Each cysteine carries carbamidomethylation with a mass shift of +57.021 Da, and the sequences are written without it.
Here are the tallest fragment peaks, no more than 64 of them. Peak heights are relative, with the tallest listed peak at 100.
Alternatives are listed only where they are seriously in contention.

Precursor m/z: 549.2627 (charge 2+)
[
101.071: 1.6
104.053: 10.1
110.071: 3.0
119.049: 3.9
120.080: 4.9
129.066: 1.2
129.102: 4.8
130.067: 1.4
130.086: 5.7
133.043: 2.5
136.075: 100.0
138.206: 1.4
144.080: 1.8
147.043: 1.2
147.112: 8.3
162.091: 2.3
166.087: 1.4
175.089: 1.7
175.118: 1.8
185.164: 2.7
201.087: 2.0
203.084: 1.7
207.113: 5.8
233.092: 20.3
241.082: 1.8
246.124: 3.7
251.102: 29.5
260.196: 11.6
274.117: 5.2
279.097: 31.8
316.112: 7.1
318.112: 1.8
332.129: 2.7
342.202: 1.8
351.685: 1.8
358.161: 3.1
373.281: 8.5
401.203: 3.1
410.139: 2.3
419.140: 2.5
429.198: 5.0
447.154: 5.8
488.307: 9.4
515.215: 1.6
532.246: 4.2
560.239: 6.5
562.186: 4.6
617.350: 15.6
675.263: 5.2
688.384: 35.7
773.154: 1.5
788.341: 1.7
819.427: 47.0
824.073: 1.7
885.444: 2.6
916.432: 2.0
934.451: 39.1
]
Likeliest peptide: YDMAEDLLK [99%]
PTMs: none | Formula: C48H76N10O17S | Calculated monoisotopic mass: 1096.5111 Da | Bond coverage: 8 of 8 | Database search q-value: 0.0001 | Precursor neutral mass: 1096.511 Da | Order not shown by the fragments: none
Assignments: 136.075 imm(Y), 819.427 y7, 934.451 y8, 688.384 y6, 279.097 b2, 251.102 a2, 617.350 y5, 260.196 y2, 104.053 imm(M), 488.307 y4, 373.281 y3, 147.112 y1, 316.112 int AED, 447.154 int DMAE, 130.086 y1-17, 429.198 int AEDL, 129.102 y1-18, 358.161 int EDL, 332.129 int MAE, 410.139 b3, 201.087 int AE, 318.112 int DMA, 342.202 int DLL, 203.084 int MA, 175.089 int MA-28

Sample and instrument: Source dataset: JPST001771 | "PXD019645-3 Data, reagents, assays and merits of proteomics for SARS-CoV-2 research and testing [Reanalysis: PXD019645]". Sample conditions: material: cells. The digesting enzyme was trypsin. The instrument was Orbitrap Fusion Lumos.